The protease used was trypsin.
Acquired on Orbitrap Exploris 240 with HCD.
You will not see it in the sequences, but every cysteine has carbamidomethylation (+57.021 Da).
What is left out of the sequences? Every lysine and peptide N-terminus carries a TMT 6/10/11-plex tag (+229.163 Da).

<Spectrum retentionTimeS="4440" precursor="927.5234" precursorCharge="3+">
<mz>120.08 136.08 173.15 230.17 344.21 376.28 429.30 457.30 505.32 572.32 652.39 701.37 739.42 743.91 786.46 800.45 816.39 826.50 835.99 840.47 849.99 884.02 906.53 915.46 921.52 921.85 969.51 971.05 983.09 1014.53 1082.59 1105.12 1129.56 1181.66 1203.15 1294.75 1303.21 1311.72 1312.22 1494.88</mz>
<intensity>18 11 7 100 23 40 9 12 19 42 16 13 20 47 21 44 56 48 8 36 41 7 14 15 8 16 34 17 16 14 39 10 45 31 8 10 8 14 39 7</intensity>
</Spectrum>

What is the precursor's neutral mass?
With 1.00728 as the proton mass, (m/z − 1.00728) × 3 = 2779.548 Da.

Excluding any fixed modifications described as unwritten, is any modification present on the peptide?
None.

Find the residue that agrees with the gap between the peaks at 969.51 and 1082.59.
A gap of 113.08 fits leucine or isoleucine (L/I), residue mass 113.08.

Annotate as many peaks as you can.
376.28  y1 +K
505.32  y2 +E
652.39  y3 +F
739.42  y4 +S
840.47  y5 +T
969.51  y6 +E
1082.59  y7 +L
1181.66  y8 +V
1294.75  y9 +I
826.50  y10++ +K
884.02  y11++ +D
983.09  y13++ +VV
1105.12  y15++ +ED
344.21  b1 +N
457.30  b2 +L
572.32  b3 +D
701.37  b4 +E
816.39  b5 +D
915.46  b6 +V
1014.53  b7 +V
1129.56  b8 +D
743.91  b9++ +K
800.45  b10++ +I
849.99  b11++ +V
906.53  b12++ +L
971.05  b13++ +E
1203.15  b17++
429.30  a2
921.52  precursor-H2O+++
921.85  precursor-NH3+++
120.08  imm(F)
230.17  cleaved tag

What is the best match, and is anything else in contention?
NLDEDVVDKIVLETSFEK
Probability correct: 0.99

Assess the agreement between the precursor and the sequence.
The error is +0.7 ppm relative to the theoretical m/z of 927.5227.